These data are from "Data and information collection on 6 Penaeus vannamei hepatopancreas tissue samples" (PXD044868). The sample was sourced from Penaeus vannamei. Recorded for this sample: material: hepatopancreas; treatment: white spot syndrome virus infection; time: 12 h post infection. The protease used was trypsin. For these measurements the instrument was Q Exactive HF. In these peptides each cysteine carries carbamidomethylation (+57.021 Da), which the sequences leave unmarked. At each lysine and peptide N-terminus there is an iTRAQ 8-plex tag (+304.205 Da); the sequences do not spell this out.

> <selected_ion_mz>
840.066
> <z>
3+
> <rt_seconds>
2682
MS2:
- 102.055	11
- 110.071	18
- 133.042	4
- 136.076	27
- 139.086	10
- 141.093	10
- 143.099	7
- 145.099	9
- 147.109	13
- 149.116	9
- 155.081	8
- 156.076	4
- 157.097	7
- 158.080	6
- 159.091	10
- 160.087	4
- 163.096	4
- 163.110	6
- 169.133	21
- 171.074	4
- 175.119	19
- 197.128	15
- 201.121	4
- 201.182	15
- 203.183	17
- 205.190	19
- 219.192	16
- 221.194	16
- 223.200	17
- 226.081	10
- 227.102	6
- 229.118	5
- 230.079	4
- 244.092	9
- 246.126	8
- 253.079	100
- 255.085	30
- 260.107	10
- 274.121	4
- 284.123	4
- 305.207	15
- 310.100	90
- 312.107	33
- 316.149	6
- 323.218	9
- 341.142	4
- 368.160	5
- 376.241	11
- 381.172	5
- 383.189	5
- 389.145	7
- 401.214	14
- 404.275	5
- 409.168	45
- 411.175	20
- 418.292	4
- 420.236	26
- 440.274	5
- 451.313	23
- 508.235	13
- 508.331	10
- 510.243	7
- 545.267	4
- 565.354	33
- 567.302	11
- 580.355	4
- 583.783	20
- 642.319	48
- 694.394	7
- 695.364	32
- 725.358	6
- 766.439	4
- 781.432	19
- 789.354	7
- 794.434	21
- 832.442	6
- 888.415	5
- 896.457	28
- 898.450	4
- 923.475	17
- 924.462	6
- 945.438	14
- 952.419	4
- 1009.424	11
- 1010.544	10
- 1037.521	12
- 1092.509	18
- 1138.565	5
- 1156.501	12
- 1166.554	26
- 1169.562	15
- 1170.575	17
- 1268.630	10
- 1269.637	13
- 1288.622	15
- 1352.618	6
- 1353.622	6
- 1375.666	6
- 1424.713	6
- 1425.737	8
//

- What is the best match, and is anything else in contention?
  DFQVENEPVFGYM(ox)PGSPER
Assignment confidence: secure

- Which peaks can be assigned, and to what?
  y6+ 642.319; b3+ 695.364; imm. Y 136.076; b7+ 1166.554; b1+ 420.236; b4+ 794.434; y1+ 175.119; y10-CH4SO+ 1092.509; b5+ 923.475; y12-CH4SO+ 1288.622; y9-CH4SO+ 945.438; y3+ 401.214; b6+ 1037.521; y10+ 1156.501; y9+ 1009.424; imm. E 102.055; b2+ 567.302; internal M(ox)PGS 389.145; y7+ 789.354; y7-CH4SO+ 725.358; y12+ isotope 1353.622; y12+ 1352.618; internal FGY 368.160; y8-CH4SO+ 888.415; a7+ 1138.565; internal NEP 341.142; y8+ 952.419; a4+ 766.439; y5+ 545.267

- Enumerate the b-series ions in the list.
  b1, b2, b3, b4, b5, b6 and b7.

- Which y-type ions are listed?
  y1, y3, y5, y6, y7, y8, y9, y10 and y12.